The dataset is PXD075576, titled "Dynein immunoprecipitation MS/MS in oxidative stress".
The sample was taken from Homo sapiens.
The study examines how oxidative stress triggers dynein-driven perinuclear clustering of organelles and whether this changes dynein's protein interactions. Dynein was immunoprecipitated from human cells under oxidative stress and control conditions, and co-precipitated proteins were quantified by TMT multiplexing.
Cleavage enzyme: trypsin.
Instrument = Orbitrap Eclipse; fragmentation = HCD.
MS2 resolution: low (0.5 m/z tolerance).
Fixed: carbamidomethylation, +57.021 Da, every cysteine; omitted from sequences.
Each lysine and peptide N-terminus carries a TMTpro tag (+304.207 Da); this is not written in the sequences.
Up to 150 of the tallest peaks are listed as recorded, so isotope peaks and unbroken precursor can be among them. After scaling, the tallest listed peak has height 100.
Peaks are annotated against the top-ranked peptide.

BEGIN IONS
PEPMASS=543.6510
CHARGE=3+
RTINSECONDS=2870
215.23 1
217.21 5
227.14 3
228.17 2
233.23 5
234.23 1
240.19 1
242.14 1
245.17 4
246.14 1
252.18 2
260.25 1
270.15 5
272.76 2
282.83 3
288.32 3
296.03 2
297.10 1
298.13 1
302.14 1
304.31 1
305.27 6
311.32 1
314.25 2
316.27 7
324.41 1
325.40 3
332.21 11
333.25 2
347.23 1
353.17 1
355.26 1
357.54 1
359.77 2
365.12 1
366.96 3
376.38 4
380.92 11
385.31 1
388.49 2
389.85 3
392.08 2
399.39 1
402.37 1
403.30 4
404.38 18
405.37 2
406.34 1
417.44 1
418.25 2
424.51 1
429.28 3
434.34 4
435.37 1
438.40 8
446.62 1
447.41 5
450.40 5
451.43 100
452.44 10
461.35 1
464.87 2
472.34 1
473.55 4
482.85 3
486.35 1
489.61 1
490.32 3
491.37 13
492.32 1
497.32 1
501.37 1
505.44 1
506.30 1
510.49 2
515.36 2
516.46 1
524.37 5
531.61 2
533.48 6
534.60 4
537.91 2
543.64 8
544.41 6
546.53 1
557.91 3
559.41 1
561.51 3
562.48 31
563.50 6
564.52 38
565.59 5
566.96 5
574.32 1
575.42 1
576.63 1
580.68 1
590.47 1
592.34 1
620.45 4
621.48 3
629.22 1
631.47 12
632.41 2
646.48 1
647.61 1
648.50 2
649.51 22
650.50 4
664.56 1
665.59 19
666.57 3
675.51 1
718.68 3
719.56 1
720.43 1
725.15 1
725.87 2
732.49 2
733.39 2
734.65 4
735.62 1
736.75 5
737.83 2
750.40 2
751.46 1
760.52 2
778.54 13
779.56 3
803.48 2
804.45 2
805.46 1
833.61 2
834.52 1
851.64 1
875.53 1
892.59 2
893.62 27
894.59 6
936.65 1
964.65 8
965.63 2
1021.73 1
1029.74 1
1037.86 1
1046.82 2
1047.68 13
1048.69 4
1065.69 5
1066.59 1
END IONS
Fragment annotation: {"451.43": "y1", "564.52": "y2", "665.59": "y3", "404.38": "b1", "562.48": "b3", "649.51": "b4", "778.54": "b5", "389.85": "b5++", "893.62": "b6", "447.41": "b6++", "964.65": "b7", "1065.69": "b8", "533.48": "b8++", "631.47": "b4-H2O", "760.52": "b5-H2O", "380.92": "b5-H2O++", "438.40": "b6-H2O++", "1047.68": "b8-H2O", "376.38": "a1", "405.37": "b1 isotope", "452.44": "y1 isotope", "563.50": "b3 isotope", "565.59": "y2 isotope", "632.41": "b4-H2O isotope", "650.50": "b4 isotope", "666.57": "y3 isotope", "779.56": "b5 isotope", "894.59": "b6 isotope", "965.63": "b7 isotope", "1048.69": "b8-H2O isotope", "1066.59": "b8 isotope"}
Sequence: VSASEDATIK (99%)
PTMs: only the fixed ones | Calculated monoisotopic mass: 1627.9278 Da | Explained intensity: 60% | Protein: Platelet-activating factor acetylhydrolase IB subunit beta (PAFAH1B1, P43034) | Residues: 124-133 | Precursor neutral mass: 1627.931 Da | Cleavage: one end was not made by the enzyme | Stretches of unproven order: S2-A3